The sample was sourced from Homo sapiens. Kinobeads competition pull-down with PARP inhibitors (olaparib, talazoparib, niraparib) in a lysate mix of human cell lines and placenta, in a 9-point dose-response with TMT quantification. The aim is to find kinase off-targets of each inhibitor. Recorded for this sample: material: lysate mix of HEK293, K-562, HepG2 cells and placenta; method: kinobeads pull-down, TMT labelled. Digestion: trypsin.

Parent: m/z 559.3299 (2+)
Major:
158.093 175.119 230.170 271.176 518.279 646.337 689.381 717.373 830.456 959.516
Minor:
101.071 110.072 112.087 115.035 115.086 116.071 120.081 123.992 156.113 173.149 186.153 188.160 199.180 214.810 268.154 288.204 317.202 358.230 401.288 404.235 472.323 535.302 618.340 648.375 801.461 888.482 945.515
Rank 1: (+229.16)-SSNQALLR - 0.99
Modified residues: a TMT 6/10/11-plex tag on the N-terminus
Molecular formula: C44[13C]4H85N14[15N]O15
Error: -0.1 ppm
Protein: Serine/threonine-protein kinase ULK3 (ULK3, Q6PHR2)
Protein positions: 350-357
Organism: Homo sapiens
Neutral mass: 1116.645 Da
Specificity: one end was not made by the enzyme
Residues whose order the peaks leave open: none
Explained peaks:
  101.071 immonium Q
  112.087 immonium R-NH3
  158.093 y1-NH3
  175.119 y1
  230.170 cleaved tag
  271.176 y2-NH3
  288.204 y2
  317.202 b1
  401.288 y3
  404.235 b2
  472.323 y4
  518.279 b3
  618.340 a4
  646.337 b4
  689.381 a5
  717.373 b5
  801.461 y7
  830.456 b6